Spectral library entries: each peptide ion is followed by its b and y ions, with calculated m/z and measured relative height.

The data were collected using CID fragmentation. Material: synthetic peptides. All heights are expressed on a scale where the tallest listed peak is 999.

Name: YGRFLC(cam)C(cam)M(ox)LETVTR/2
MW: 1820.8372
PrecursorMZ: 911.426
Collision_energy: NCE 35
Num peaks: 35
276.1666 64 y2
375.2350 55 y3
377.1932 194 b3
476.2827 892 y4
479.2071 25 b7^2+
513.2413 9 y8^2+
524.2616 84 b4
593.2567 9 y9^2+
605.3253 170 y5
609.2668 129 b9^2+
637.3456 137 b5
649.7987 24 y10^2+
673.7881 47 b10^2+
718.4094 191 y6
723.3329 82 y11^2+
724.3120 82 b11^2+
773.8462 55 b12^2+
797.3763 155 b6
801.3835 254 y12^2+
824.3701 104 b13^2+
829.8942 130 y13^2+
865.4448 999 y7
957.4070 126 b7
1025.4755 159 y8
1104.4424 97 b8
1185.5061 286 y9
1217.5264 143 b9
1298.5901 196 y10
1346.5690 746 b10
1445.6586 308 y11
1447.6167 70 b11
1546.6851 138 b12
1601.7596 49 y12
1647.7328 181 b13
1658.7811 7 y13

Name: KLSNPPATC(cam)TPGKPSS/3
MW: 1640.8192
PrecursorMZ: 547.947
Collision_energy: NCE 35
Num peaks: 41
165.1128 1 b3^2+
193.0819 3 y2
209.6185 2 y4^2+
222.1343 2 b4^2+
238.1292 2 y5^2+
242.1863 6 b2
270.6606 4 b5^2+
290.1347 62 y3
329.2183 14 b3
354.7056 15 b7^2+
417.1947 70 y8^2+
418.2296 25 y4
443.2613 83 b4
467.7186 79 y9^2+
475.2511 64 y5
485.2448 68 b9^2+
540.3140 3 b5
551.7635 10 y11^2+
572.3038 999 y6
584.2950 50 b11^2+
600.2899 95 y12^2+
612.8057 29 b12^2+
637.3668 15 b6
657.3113 15 y13^2+
673.3515 182 y7
676.8532 122 b13^2+
700.8274 12 y14^2+
708.4039 108 b7
725.3796 17 b14^2+
757.3694 29 y15^2+
768.8956 101 b15^2+
809.4516 85 b8
833.3822 27 y8
934.4299 6 y9
969.4822 39 b9
1005.4670 2 y10
1070.5299 136 b10
1102.5198 1 y11
1167.5826 1 b11
1199.5725 1 y12
1224.6041 1 b12

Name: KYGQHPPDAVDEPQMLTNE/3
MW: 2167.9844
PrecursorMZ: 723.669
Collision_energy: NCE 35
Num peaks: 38
239.1264 5 b4^2+
262.1034 67 y2
292.1656 20 b2
349.1870 18 b3
356.1823 25 b6^2+
363.1510 82 y3
462.2221 78 b8^2+
476.2351 89 y4
477.2456 49 b4
547.2749 155 b10^2+
604.7884 243 b11^2+
607.2756 156 y5
614.3045 164 b5
669.3097 447 b12^2+
711.3573 360 b6
717.8361 7 b13^2+
735.3342 33 y6
781.8654 337 b14^2+
808.4100 47 b7
832.3869 175 y7
846.8803 61 y15^2+
847.3856 490 b15^2+
903.9276 999 b16^2+
910.9096 32 y16^2+
923.4370 32 b8
939.4203 37 y17^2+
954.4515 743 b17^2+
961.4295 73 y8
994.4741 16 b9
1011.4729 498 b18^2+
1020.9520 214 y18^2+
1076.4564 58 y9
1093.5425 6 b10
1175.5249 9 y10
1208.5695 7 b11
1246.5620 18 y11
1337.6121 11 b12
1361.5890 4 y12

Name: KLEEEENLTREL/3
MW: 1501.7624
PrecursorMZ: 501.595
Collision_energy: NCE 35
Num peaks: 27
186.1181 1 b3^2+
209.1264 1 y3^2+
242.1863 33 b2
250.6394 3 b4^2+
259.6503 35 y4^2+
261.1445 18 y2
371.2289 127 b3
417.2456 261 y3
493.2455 47 b8^2+
500.2715 9 b4
502.2564 6 y8^2+
518.2933 999 y4
543.7693 104 b9^2+
566.7776 18 y9^2+
621.8199 171 b10^2+
629.3141 121 b5
631.2990 180 y10^2+
631.3774 180 y5
686.3412 454 b11^2+
687.8410 136 y11^2+
745.4203 66 y6
758.3567 151 b6
872.3996 279 b7
874.4629 47 y7
985.4836 17 b8
1003.5055 1 y8
1086.5314 1 b9

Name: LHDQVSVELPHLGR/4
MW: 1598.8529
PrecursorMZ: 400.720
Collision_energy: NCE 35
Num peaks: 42
126.0788 2 b2^2+
161.4326 2 y4^3+
173.1159 20 y3^2+
175.1190 198 y1
193.7836 5 y5^3+
231.4783 6 y6^3+
232.1404 18 y2
241.6453 25 y4^2+
247.6215 13 b4^2+
251.1503 27 b2
274.4925 115 y7^3+
290.1717 75 y5^2+
297.1557 259 b5^2+
307.5153 86 y8^3+
336.5259 481 y9^3+
340.6718 315 b6^2+
345.2245 52 y3
346.7137 55 y6^2+
366.1772 111 b3
369.5487 58 y10^3+
390.2060 92 b7^2+
411.2350 428 y7^2+
412.2349 40 y11^3+
419.2192 5 b11^3+
450.5772 31 y12^3+
456.9138 12 b12^3+
460.7693 567 y8^2+
482.2834 38 y4
494.2358 275 b4
496.2635 30 y13^3+
504.2853 999 y9^2+
511.2693 12 b9^2+
553.8195 9 y10^2+
579.3362 60 y5
593.3042 147 b5
628.3251 4 b11^2+
680.3362 29 b6
692.4202 10 y6
713.3779 3 b13^2+
779.4046 4 b7
821.4628 7 y7
908.4472 1 b8

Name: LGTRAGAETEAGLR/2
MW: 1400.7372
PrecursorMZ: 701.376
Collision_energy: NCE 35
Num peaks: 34
272.1605 65 b3
288.2030 47 y2
314.1823 30 b7^2+
345.2245 72 y3
388.2009 37 y7^2+
416.2616 987 y4
428.2616 273 b4
429.2274 92 b9^2+
452.2302 35 y9^2+
487.7487 92 y10^2+
499.2987 149 b5
529.2673 182 b11^2+
545.3042 123 y5
556.3202 222 b6
557.7780 215 b12^2+
565.7993 81 y11^2+
614.3200 100 b13^2+
616.3231 138 y12^2+
627.3573 132 b7
644.8339 134 y13^2+
646.3519 737 y6
756.3999 557 b8
775.3945 191 y7
846.4316 162 y8
857.4476 163 b9
903.4531 557 y9
974.4902 770 y10
986.4902 999 b10
1057.5272 152 b11
1114.5487 267 b12
1130.5913 19 y11
1227.6328 444 b13
1231.6389 4 y12
1288.6604 3 y13

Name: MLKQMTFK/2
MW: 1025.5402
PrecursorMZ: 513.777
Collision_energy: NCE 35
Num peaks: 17
147.1128 22 y1
245.1318 140 b2
251.1463 15 b4^2+
294.1812 115 y2
367.1904 60 b6^2+
373.2268 61 b3
391.7151 775 y6^2+
395.2289 127 y3
448.2571 616 y7^2+
501.2854 129 b4
526.2694 151 y4
632.3259 59 b5
654.3279 567 y5
733.3735 116 b6
782.4229 999 y6
880.4420 155 b7
895.5070 203 y7